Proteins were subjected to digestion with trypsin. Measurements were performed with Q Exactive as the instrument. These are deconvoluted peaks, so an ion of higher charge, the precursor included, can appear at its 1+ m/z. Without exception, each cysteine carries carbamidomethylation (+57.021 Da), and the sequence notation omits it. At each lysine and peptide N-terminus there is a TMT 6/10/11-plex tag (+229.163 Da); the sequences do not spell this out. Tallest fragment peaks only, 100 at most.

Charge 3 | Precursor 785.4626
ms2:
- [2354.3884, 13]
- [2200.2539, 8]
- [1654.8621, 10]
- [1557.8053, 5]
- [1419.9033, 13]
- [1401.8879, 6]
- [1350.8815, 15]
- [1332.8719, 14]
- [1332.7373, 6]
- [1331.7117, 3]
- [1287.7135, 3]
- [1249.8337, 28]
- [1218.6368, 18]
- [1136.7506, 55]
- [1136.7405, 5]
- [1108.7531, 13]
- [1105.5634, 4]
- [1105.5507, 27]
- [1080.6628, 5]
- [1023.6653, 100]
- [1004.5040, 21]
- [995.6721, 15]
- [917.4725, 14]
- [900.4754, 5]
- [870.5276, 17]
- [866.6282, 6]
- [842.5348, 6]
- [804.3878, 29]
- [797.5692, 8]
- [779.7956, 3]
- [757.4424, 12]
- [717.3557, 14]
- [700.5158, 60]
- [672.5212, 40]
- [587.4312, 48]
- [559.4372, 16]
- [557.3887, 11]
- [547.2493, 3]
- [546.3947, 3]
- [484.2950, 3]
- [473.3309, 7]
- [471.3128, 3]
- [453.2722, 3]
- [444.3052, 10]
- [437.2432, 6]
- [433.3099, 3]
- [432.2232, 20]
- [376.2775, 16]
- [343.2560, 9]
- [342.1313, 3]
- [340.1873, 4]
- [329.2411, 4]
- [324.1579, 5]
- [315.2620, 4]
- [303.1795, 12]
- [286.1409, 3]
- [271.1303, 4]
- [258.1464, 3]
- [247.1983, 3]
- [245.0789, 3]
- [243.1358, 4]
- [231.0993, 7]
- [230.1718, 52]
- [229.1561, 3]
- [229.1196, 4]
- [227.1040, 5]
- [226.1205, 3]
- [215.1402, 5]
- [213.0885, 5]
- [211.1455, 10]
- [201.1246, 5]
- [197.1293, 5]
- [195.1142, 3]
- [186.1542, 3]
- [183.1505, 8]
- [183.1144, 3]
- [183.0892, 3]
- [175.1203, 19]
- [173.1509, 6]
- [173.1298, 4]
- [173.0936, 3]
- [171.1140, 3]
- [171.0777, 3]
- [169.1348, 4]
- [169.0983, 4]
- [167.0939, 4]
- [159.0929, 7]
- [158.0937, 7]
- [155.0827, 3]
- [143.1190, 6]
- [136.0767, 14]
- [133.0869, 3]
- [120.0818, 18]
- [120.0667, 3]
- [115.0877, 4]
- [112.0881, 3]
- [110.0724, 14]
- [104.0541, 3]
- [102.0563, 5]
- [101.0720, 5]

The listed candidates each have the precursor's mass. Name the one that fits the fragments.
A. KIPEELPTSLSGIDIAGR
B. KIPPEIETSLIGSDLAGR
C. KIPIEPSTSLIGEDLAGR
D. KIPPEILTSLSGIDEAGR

D.

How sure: confident
Ion assignments: Imm-E 102.0563; Imm-R-NH3 112.0881; internal GI-CO 143.1190; y1-NH3 158.0937; internal GI 171.1140; internal SL-CO 173.1298; y1 175.1203; internal SL-H2O 183.1144; internal IP-CO 183.1505; internal PP 195.1142; internal LT-H2O 197.1293; internal SL 201.1246; internal IP 211.1455; internal LT 215.1402; internal PE 227.1040; internal ID 229.1196; cleaved tag 230.1718; internal EI 243.1358; internal DE 245.0789; internal LSG 258.1464; internal GID 286.1409; y3 303.1795; internal PPE 324.1579; internal PEI 340.1873; y4 432.2232; internal IPPE 437.2432; internal PEIL 453.2722; y5 547.2493; a1 559.4372; b1 587.4312; a2 672.5212; b2 700.5158; y7 717.3557; prec-NH3+++ 779.7956; b3 797.5692; y8 804.3878; y9 917.4725; a5 995.6721; y10 1004.5040; b5 1023.6653; y11 1105.5507; a6 1108.7531; b6 1136.7405; y12 1218.6368; b7 1249.8337; y13 1331.7117; b8-H2O 1332.8719; b8 1350.8815; b9-H2O 1419.9033; y15 1557.8053; y16 1654.8621; prec 2354.3884